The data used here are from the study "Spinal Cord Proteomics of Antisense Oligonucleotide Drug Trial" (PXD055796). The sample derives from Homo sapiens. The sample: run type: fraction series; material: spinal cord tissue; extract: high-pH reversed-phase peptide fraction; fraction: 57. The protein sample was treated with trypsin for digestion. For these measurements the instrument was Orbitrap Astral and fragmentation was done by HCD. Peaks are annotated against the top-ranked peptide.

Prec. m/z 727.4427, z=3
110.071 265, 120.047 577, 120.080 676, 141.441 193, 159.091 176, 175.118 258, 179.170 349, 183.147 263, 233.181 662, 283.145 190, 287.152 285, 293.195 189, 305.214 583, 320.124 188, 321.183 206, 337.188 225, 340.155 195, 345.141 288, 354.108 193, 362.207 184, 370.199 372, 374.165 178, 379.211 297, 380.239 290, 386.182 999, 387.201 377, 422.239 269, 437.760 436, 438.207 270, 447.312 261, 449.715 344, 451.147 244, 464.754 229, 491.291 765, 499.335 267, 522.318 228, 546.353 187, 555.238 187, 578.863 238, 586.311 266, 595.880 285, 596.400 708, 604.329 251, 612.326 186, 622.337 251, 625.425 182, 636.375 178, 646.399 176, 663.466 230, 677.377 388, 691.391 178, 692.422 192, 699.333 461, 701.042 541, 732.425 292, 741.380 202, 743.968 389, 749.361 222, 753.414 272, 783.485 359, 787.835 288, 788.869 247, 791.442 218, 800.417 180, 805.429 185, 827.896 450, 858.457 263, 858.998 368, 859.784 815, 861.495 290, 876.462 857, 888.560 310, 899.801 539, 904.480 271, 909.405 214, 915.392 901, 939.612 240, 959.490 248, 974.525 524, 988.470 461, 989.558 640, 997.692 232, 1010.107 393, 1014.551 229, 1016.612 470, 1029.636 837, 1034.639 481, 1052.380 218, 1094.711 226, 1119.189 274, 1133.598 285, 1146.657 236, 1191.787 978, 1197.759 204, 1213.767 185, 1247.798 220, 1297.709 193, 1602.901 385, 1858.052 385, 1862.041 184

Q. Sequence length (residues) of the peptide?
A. It has 10 residues.

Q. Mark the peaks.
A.
| m/z | ion |
|---|---|
| 499.34 | y3^2 +NK[TMTpro]K[TMTpro] |
| 1094.71 | y4 +P |
| 1191.79 | y5 +P |
| 596.40 | y5^2 |
| 491.29 | b1 +[TMTpro]-W |
| 677.38 | b2 +W |
| 805.43 | b3 +Q |
| 876.46 | b4 +A |
| 989.56 | b5 +L |
| 1297.71 | b8 +PPN |
| 743.97 | y8-NH3^2 |
| 858.46 | b4-H2O |
| 159.09 | immonium W |
| 305.21 | intact tag |

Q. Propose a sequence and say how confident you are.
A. [TMTpro]-WWQALPPNK[TMTpro]K[TMTpro], secure, 99%

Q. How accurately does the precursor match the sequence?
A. The mass error is -1.1 ppm, as the calculated m/z is 727.4435.

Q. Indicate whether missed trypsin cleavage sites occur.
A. Uncut after K9; total 1.